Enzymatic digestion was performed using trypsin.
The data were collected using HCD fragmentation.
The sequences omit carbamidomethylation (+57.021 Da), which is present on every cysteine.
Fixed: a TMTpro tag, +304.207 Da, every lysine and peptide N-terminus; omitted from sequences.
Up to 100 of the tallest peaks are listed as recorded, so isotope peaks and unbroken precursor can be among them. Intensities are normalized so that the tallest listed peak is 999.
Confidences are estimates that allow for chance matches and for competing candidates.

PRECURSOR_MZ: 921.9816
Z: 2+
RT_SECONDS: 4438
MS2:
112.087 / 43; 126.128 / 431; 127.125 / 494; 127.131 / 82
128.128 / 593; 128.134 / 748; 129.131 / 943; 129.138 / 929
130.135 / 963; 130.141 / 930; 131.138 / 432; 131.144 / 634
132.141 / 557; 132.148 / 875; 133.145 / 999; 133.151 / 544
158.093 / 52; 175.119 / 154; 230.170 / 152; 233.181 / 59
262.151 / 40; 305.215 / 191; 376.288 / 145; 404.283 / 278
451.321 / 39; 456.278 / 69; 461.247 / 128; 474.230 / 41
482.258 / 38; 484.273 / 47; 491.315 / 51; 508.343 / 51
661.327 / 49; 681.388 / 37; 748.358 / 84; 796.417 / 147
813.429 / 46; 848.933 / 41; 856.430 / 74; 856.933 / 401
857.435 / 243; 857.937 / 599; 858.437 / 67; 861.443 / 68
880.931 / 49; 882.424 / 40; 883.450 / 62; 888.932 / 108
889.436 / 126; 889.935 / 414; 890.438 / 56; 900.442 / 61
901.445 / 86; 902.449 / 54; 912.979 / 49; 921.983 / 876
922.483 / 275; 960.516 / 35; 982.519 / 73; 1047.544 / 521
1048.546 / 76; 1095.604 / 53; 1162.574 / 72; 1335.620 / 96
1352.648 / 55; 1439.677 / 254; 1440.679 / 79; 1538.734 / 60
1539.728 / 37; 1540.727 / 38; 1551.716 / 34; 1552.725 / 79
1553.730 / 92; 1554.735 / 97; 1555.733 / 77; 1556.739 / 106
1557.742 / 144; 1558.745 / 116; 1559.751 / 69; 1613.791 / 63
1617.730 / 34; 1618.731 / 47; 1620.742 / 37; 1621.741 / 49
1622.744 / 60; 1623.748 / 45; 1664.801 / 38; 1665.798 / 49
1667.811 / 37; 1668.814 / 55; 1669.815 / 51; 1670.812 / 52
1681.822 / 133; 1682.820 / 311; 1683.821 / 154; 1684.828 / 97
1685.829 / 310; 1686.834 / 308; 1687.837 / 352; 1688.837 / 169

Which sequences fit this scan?
VSW[+3.9949]DSVLSAEQTGR - fairly confident, 90%

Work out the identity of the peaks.
y1 (175.119) | y4 (461.247) | y6 (661.327) | y7 (748.358) | y8 (861.443) | y9 (960.516) | y10 (1047.544) | y11 (1162.574) | y12 (1352.648) | y13 (1439.677) | b1 (404.283) | b2 (491.315) | b3 (681.388) | b4 (796.417) | b5 (883.450) | b6 (982.519) | b7 (1095.604) | y1-NH3 (158.093) | y12-NH3 (1335.620) | a1 (376.288) | precursor-H2O 2+ (912.979) | precursor 2+ (921.983) | R-NH3 immonium (112.087) | whole tag (305.215) | reporter (126.128) | reporter (127.125) | reporter (127.131) | reporter (128.128) | reporter (128.134) | reporter (129.131) | reporter (129.138) | reporter (130.135) | reporter (130.141) | reporter (131.138) | reporter (131.144) | reporter (132.141) | reporter (132.148) | reporter (133.145) | reporter (133.151) | precursor 2+ isotope (922.483) | y10 isotope (1048.546) | y13 isotope (1440.679)

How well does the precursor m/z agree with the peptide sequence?
Expected m/z 921.9795; deviation +2.3 ppm.

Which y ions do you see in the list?
y1, y4, y6, y7, y8, y9, y10, y11, y12 and y13.